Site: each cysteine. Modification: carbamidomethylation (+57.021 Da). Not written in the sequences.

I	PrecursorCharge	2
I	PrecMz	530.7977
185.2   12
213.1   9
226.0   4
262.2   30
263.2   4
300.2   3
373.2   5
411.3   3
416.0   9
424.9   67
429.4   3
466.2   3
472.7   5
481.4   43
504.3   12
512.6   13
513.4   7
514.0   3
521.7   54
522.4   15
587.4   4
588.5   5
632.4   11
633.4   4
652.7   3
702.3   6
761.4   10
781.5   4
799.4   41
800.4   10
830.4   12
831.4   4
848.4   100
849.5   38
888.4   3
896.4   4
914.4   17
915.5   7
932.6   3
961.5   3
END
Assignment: VLSEKLEDK (prob. 0.99)
Elemental formula: C46H81N11O17
Share of listed intensity explained: 86%
Backbone bonds with an ion: 7 of 8
Measured neutral mass: 1059.581 Da
Ion assignments:
m/z 185.2: a2
m/z 213.1: b2
m/z 262.2: y2
m/z 300.2: b3
m/z 373.2: y3-H2O
m/z 411.3: b4-H2O
m/z 416.0: y7-H2O(2+)
m/z 424.9: y7(2+)
m/z 481.4: y8(2+)
m/z 504.3: y4
m/z 521.7: prec-H2O(2+)
m/z 632.4: y5
m/z 633.4: y5 iso1
m/z 761.4: y6
m/z 781.5: b7-H2O
m/z 799.4: b7
m/z 800.4: b7 iso1
m/z 830.4: y7-H2O
m/z 848.4: y7
m/z 849.5: y7 iso1
m/z 896.4: b8-H2O
m/z 914.4: b8
m/z 915.5: b8 iso1
m/z 961.5: y8

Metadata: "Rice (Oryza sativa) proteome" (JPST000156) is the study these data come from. The origin of the sample is Oryza sativa. Proteins were digested with trypsin. MS instrument: LTQ Orbitrap. Low-resolution MS/MS; allow 0.5 m/z on fragment masses.